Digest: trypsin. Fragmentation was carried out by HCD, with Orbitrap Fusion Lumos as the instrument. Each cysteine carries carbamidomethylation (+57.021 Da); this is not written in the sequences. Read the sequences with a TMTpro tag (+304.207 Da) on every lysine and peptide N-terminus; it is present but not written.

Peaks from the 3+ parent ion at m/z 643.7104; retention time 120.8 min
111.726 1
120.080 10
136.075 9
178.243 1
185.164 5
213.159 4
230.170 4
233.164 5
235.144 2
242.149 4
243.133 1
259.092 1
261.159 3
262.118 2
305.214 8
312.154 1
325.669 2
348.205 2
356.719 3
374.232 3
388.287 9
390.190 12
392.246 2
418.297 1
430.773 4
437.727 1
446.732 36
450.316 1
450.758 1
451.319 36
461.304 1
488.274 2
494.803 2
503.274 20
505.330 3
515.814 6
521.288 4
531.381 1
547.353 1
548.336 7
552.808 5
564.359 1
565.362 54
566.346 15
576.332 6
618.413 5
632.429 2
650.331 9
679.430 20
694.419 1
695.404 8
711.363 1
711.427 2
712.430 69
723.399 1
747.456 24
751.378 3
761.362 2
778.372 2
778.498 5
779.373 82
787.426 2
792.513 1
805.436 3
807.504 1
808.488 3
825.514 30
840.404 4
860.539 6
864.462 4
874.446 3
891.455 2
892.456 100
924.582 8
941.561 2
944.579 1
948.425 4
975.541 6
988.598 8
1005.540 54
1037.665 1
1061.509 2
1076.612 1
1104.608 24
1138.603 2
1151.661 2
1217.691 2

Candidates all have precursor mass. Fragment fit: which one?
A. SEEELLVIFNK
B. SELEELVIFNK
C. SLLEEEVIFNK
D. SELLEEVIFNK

SEEELLVIFNK, choice A.

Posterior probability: 99%
Fragment assignments: 120.08 is imm. F | 185.16 is int LV-CO | 213.16 is int LV | 233.16 is int IF-CO | 243.13 is int EL | 259.09 is int EE | 261.16 is int IF | 262.12 is int FN | 305.21 is cleaved tag | 348.21 is y3-NH3++ | 356.72 is y3++ | 392.25 is b1 | 451.32 is y1 | 503.27 is b2-H2O | 521.29 is b2 | 547.35 is y2-H2O | 548.34 is y2-NH3 | 565.36 is y2 | 650.33 is b3 | 694.42 is y3-H2O | 695.40 is y3-NH3 | 712.43 is y3 | 751.38 is a4 | 761.36 is b4-H2O | 779.37 is b4 | 807.50 is y4-H2O | 808.49 is y4-NH3 | 825.51 is y4 | 864.46 is a5 | 874.45 is b5-H2O | 892.46 is b5 | 924.58 is y5 | 1005.54 is b6 | 1037.67 is y6 | 1076.61 is a7 | 1104.61 is b7 | 1217.69 is b8
Another precursor seems to contribute: TVLELQYVLDK (3+, m/z 643.72): 505.33 is b2 | 566.35 is y2 | 618.41 is b3 | 679.43 is y3 | 747.46 is b4 | 778.50 is y4 | 860.54 is b5 | 941.56 is y5 | 988.60 is b6 | 1151.66 is b7